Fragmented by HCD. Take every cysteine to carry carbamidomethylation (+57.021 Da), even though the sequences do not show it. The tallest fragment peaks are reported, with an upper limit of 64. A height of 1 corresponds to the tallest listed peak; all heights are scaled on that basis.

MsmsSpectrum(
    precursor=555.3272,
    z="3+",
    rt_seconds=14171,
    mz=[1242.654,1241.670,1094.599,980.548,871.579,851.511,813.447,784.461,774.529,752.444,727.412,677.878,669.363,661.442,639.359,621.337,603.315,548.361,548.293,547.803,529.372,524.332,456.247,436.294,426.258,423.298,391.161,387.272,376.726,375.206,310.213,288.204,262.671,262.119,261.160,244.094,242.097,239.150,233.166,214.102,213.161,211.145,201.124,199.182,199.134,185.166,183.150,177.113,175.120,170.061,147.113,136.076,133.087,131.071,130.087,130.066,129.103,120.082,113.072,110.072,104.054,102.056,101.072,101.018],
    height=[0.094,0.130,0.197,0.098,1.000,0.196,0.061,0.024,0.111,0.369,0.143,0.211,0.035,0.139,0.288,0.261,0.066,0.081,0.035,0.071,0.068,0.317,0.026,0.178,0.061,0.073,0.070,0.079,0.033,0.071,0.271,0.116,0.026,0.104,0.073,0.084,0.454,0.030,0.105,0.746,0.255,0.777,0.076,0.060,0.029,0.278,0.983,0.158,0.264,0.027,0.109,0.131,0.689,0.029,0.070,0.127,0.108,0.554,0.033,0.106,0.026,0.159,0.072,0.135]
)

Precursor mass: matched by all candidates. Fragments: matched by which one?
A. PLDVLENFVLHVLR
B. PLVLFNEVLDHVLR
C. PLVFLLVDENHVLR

Answer: B (PLVLFNEVLDHVLR). b and y ions that find a matching peak: 8 for A, 21 for B and 12 for C.

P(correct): 99%
Identified fragments: 175.12 (y1) | 288.20 (y2) | 387.27 (y3) | 524.33 (y4) | 262.67 (y4++) | 639.36 (y5) | 752.44 (y6) | 376.73 (y6++) | 851.51 (y7) | 426.26 (y7++) | 980.55 (y8) | 1094.60 (y9) | 547.80 (y9++) | 1241.67 (y10) | 621.34 (y10++) | 677.88 (y11++) | 727.41 (y12++) | 211.15 (b2) | 310.21 (b3) | 423.30 (b4) | 813.45 (b7) | 669.36 (y11-NH3++) | 183.15 (a2) | 185.17 (int LV-CO) | 213.16 (int LV) | 233.17 (int LF-CO) | 244.09 (int NE) | 261.16 (int LF) | 262.12 (int FN) | 375.21 (int LFN) | 391.16 (int FNE) | 456.25 (int NEVL) | 102.06 (Imm-E) | 110.07 (Imm-H) | 120.08 (Imm-F)